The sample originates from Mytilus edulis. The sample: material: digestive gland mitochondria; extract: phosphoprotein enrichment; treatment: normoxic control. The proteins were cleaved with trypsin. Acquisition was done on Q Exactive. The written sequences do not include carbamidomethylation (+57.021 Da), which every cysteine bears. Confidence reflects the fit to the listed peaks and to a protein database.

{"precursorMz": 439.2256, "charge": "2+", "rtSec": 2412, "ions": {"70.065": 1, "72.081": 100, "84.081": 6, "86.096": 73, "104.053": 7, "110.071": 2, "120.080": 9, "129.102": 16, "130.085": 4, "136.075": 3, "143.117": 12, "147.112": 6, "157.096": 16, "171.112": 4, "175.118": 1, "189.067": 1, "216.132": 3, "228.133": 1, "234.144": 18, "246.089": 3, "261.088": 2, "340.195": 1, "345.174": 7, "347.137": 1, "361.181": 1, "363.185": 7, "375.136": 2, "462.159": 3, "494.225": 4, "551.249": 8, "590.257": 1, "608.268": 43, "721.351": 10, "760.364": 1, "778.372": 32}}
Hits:
1. VGLGGMESK (0.99)
Modified residues: none
Molecular formula: C36H64N10O13S
Precursor error: -1.0 ppm
Explained intensity: 94%
Bond coverage: 8 of 8
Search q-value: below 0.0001
Species: Mytilus edulis
Precursor neutral mass: 876.437 Da
Residues whose order the peaks leave open: none
Marked peaks: y1 +K 147.112; y2 +S 234.144; y3 +E 363.185; y4 +M 494.225; y5 +G 551.249; y6 +G 608.268; y7 +L 721.351; y7^2+ 361.181; y8 +G 778.372; b2 +VG 157.096; y1-NH3 130.085; y2-H2O 216.132; y3-H2O 345.174; y6-H2O 590.257; y8-H2O 760.364; a2 129.102; GL-CO internal 143.117; GL internal 171.112; GM internal 189.067; GLG internal 228.133; GGM internal 246.089; ME internal 261.088; immonium V 72.081; immonium K-NH3 84.081; immonium L/I 86.096; immonium M 104.053